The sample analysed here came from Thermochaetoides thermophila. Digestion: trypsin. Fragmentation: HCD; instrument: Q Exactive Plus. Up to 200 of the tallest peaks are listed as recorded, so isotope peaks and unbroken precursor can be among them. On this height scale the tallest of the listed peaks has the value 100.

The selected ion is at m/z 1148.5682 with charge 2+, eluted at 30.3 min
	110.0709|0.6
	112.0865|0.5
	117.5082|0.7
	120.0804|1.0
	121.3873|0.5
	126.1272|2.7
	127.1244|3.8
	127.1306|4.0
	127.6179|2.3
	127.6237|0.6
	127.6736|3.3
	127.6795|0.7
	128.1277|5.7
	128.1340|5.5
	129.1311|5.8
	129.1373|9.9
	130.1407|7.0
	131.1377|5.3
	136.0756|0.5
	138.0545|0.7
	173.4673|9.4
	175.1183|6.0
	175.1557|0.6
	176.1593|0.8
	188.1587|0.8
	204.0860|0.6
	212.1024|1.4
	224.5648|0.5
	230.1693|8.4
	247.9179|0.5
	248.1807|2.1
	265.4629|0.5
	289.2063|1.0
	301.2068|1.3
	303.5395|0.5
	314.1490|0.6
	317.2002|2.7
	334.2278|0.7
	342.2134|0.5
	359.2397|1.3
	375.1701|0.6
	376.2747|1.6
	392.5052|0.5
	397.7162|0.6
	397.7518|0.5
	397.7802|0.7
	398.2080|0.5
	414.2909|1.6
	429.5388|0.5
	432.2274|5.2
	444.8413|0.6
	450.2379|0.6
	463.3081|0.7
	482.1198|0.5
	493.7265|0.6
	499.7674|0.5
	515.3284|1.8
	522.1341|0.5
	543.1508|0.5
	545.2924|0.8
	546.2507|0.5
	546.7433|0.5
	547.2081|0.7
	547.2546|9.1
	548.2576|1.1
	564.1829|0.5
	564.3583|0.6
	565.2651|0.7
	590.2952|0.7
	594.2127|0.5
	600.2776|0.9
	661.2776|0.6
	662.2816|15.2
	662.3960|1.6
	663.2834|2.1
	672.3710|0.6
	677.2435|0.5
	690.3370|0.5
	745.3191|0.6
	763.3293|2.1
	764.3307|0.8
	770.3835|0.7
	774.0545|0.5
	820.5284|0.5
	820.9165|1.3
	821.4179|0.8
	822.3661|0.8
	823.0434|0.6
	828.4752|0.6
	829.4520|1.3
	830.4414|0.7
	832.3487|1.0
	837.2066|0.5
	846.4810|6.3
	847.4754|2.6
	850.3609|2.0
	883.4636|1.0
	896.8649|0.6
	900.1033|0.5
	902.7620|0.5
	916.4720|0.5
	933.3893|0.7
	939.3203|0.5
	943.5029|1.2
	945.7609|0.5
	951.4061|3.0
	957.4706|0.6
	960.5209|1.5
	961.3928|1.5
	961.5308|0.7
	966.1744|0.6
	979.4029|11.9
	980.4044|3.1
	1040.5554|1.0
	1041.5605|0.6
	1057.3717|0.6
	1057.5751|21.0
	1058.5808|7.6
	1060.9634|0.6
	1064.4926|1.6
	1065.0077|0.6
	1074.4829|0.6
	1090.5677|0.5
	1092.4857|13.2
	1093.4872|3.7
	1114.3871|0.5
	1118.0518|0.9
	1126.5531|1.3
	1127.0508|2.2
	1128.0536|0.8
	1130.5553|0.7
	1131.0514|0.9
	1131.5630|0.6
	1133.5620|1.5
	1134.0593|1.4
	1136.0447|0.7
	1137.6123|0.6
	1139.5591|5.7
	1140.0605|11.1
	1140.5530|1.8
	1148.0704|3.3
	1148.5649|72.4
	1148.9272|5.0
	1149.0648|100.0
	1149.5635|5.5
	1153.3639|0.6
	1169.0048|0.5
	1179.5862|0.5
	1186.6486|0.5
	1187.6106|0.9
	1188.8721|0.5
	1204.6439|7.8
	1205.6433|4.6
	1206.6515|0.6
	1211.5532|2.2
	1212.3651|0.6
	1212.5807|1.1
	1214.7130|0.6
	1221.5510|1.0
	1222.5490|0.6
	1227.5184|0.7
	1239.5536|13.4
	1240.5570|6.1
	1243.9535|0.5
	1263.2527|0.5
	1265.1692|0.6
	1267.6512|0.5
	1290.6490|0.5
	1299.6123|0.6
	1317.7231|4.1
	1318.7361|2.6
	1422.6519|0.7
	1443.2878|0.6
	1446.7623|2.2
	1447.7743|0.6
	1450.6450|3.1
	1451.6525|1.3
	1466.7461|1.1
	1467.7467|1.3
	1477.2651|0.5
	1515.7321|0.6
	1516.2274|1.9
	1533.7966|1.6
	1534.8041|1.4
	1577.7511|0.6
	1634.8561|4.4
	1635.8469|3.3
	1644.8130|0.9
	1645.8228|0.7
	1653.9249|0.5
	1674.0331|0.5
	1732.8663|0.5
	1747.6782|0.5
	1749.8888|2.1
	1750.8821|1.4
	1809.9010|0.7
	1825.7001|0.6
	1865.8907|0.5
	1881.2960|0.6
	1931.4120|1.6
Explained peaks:
  175.12 y1+
  359.24 y3+
  515.33 y5+
  662.40 y6+
  846.48 y8+
  960.52 y9+
  1057.58 y10+
  1204.64 y11+
  1317.72 y12+
  1446.76 y13+
  1533.80 y14+
  1634.86 y15+
  1749.89 y16+
  317.20 b1+
  432.23 b2+
  547.25 b3+
  662.28 b4+
  763.33 b5+
  850.36 b6+
  979.40 b7+
  1092.49 b8+
  1239.55 b9+
  1450.65 b11+
  342.21 y3-NH3+
  828.48 y8-H2O+
  829.45 y8-NH3+
  943.50 y9-NH3+
  1040.56 y10-NH3+
  1187.61 y11-NH3+
  745.32 b5-H2O+
  832.35 b6-H2O+
  961.39 b7-H2O+
  1074.48 b8-H2O+
  1221.55 b9-H2O+
  289.21 a1+
  822.37 a6+
  951.41 a7+
  1064.49 a8+
  1211.55 a9+
  1422.65 a11+
  1139.56 p-H2O++
  1140.06 p-NH3++
  1148.56 p++
  212.10 int. PN
  600.28 int. PNPSFG
  112.09 immonium R-NH3
  120.08 immonium F
  230.17 cleaved tag
  126.13 reporter ion
  127.12 reporter ion
  127.13 reporter ion
  128.13 reporter ion
  128.13 reporter ion
  129.13 reporter ion
  129.14 reporter ion
  130.14 reporter ion
  131.14 reporter ion
  548.26 b3+ iso1
  663.28 b4+ iso1
  764.33 b5+ iso1
  961.53 y9+ iso1
  980.40 b7+ iso1
  1041.56 y10-NH3+ iso1
  1058.58 y10+ iso1
  1093.49 b8+ iso1
  1140.55 p-NH3++ iso1
  1149.06 p++ iso1
  1149.56 p++ iso2
  1205.64 y11+ iso1
  1206.65 y11+ iso2
  1222.55 b9-H2O+ iso1
  1240.56 b9+ iso1
  1318.74 y12+ iso1
  1447.77 y13+ iso1
  1451.65 b11+ iso1
  1534.80 y14+ iso1
  1635.85 y15+ iso1
  1750.88 y16+ iso1
Peptide candidates:
1. (tmt)-SDDDTSELFPNPSFGVAIR, 0.99
Formula: C98[13C]4H155N24[15N]O35
Monoisotopic mass: 2295.1222 Da
Bond coverage: 15 of 18
Source protein: MYND-type domain-containing protein (CTHT_0018760, G0S2W8)
Location: 220-238
Organism: Chaetomium thermophilum
Measured neutral mass: 2295.122 Da
Stretches of unproven order: P12-S13, G15-V16, A17-I18